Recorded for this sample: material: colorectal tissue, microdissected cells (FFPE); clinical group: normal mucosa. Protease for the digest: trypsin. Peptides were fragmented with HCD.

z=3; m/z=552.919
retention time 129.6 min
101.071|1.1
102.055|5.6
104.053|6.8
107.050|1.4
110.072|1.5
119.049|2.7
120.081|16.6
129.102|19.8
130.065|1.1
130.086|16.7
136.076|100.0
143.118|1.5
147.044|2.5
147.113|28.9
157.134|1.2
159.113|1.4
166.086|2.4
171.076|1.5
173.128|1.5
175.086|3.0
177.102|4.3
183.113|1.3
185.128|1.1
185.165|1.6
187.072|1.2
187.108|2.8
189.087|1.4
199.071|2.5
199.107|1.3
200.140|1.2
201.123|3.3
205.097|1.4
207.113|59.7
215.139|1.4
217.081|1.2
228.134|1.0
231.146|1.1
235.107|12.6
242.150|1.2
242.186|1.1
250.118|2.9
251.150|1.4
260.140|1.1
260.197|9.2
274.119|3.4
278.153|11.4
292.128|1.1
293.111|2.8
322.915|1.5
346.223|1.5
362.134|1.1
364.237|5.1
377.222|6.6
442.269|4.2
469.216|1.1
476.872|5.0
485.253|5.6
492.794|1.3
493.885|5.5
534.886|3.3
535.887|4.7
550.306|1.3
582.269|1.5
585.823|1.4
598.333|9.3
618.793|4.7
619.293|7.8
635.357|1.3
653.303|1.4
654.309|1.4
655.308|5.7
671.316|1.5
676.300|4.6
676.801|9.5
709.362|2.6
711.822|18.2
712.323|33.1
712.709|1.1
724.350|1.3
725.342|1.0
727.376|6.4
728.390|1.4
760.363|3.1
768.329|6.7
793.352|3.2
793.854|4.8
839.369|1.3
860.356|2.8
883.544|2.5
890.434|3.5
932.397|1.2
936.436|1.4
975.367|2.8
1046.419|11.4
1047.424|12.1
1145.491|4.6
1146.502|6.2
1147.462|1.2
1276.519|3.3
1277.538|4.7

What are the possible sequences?
* AYADFYRN[Deamidated]YDVMK (confidence 99%)

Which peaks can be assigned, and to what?
136.076 (imm. Y), 207.113 (a2), 147.113 (y1), 129.102 (y1-H2O), 711.822 (y11^2), 130.086 (y1-NH3), 120.081 (imm. F), 235.107 (b2), 278.153 (y2), 104.053 (imm. M), 377.222 (y3), 655.308 (y5), 793.854 (y12^2 isotope), 618.793 (y9^2), 676.300 (y10^2), 793.352 (y12^2), 582.269 (internal DFYR), 187.072 (internal AD), 260.140 (y2-H2O)

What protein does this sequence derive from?
Cytochrome c oxidase subunit 6C (COX6C, P09669), residues 48 to 60.